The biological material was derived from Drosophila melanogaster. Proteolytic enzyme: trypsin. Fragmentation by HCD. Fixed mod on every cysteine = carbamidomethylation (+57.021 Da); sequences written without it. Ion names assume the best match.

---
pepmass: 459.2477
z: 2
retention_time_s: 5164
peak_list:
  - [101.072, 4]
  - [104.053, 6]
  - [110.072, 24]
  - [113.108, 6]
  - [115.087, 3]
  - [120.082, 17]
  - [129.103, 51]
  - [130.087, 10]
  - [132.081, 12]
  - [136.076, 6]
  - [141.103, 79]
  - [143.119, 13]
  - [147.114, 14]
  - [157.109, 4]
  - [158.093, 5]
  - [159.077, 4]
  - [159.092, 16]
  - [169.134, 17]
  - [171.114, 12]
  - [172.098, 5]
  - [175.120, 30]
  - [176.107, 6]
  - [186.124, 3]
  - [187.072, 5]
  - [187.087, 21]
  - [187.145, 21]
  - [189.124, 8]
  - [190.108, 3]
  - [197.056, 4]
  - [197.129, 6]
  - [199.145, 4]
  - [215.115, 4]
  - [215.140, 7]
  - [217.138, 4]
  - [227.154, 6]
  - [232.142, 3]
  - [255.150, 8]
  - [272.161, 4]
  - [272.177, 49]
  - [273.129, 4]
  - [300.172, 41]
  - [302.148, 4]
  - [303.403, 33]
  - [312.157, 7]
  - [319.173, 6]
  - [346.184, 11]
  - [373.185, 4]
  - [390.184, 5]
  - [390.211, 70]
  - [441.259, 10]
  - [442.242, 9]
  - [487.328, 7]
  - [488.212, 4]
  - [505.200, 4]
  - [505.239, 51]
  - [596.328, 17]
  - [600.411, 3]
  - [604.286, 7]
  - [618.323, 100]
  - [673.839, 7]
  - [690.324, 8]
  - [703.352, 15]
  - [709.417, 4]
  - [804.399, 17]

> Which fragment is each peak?
175.120 -> y(1) | 319.173 -> y(3) | 390.211 -> y(4) | 505.239 -> y(5) | 618.323 -> y(6) | 804.399 -> y(7) | 300.172 -> b(2) | 157.109 -> y(1)-H2O | 158.093 -> y(1)-NH3 | 302.148 -> y(3)-NH3 | 373.185 -> y(4)-NH3 | 488.212 -> y(5)-NH3 | 272.177 -> a(2) | 159.077 -> internal DA-CO | 187.072 -> internal DA | 159.092 -> imm W

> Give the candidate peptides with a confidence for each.
LWIDAGSR
Posterior probability: 98%

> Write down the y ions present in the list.
y1, y3, y4, y5, y6 and y7.

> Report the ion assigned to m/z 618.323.
The ion y(6) gives the peak at m/z 618.323; it corresponds to the last 6 residues (IDAGSR), charge 1+.

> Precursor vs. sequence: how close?
The theoretical m/z is 459.2456, which gives an error of +4.6 ppm.